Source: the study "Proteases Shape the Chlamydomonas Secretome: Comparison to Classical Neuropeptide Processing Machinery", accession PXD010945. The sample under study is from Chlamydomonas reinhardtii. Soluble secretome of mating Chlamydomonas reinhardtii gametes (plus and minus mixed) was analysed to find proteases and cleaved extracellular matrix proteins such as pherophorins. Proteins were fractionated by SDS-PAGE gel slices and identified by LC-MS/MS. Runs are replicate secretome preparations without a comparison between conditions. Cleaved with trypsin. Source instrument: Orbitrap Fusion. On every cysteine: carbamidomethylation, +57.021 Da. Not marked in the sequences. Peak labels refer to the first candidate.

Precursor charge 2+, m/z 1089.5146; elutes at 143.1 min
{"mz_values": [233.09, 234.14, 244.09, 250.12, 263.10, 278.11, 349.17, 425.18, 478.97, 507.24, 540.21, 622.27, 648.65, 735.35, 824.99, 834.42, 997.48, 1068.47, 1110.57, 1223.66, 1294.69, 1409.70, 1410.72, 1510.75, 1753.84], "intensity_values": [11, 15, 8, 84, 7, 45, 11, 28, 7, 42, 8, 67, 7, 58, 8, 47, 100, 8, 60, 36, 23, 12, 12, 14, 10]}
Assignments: 234.14: y2; 349.17: y3; 507.24: y5; 622.27: y6; 735.35: y7; 834.42: y8; 997.48: y9; 1110.57: y10; 1223.66: y11; 1294.69: y12; 1409.70: y13; 1510.75: y14; 1753.84: y16; 278.11: b2; 425.18: b3; 540.21: b4; 1068.47: b9; 250.12: a2; 244.09: int DQ; 263.10: int FD
Matches:
- NYFDQTDALIYVIDSADSK (0.99)
Modified residues: none
Formula: C97H144N22O35
Precursor error: -0.8 ppm
Intensity explained: 94%
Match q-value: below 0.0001
Protein match: ADP-ribosylation factor-like protein 3 (ARL3, A8ISN6)
Residues: 79-97